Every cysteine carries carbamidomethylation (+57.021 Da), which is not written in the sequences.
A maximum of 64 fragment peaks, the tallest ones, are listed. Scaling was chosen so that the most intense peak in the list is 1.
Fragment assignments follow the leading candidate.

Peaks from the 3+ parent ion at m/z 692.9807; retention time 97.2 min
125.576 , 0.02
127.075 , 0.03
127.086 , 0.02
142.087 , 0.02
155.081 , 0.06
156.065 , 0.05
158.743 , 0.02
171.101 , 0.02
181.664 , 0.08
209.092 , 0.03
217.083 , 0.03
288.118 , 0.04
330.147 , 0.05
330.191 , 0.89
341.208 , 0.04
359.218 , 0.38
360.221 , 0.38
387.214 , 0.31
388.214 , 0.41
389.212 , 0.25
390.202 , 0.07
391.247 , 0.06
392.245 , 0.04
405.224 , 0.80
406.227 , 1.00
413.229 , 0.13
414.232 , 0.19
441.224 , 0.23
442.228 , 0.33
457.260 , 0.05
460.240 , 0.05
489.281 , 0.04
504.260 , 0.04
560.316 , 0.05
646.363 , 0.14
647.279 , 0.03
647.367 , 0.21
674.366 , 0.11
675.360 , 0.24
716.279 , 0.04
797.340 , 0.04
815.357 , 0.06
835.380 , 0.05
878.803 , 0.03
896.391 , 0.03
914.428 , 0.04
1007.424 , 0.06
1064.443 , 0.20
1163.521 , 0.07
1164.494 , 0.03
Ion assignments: 489.281 = y4; 560.316 = y5 +A; 835.380 = y7 +CD; 1007.424 = y9 +GD; 1064.443 = y10 +G; 1163.521 = y11 +V; 217.083 = b2 +TD; 288.118 = b3 +A; 716.279 = b9; 815.357 = b10 +V; 914.428 = b11 +V; 797.340 = b10-H2O
Peptide: TDAAADGGGVVVGGDCDASNLR (strong, 90%)
Mods: only the fixed ones; Chemical formula: C81H133N27O35S; Theoretical neutral mass: 2075.9178 Da; Intensity explained: 9%; Bond coverage: 10 of 21; Protein: Aldehyde dehydrogenase (Rv0147, P96824); Residues: 343-364; Precursor neutral mass: 2075.920 Da; Stretches of unproven order: T1-D2, A4-G9, G14-D15, C16-D17, S19-R22

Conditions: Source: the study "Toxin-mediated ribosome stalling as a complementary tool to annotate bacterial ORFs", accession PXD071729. The biological material was derived from Mycobacterium tuberculosis H37Rv. Protease used: trypsin. The measurements were made on Orbitrap Eclipse.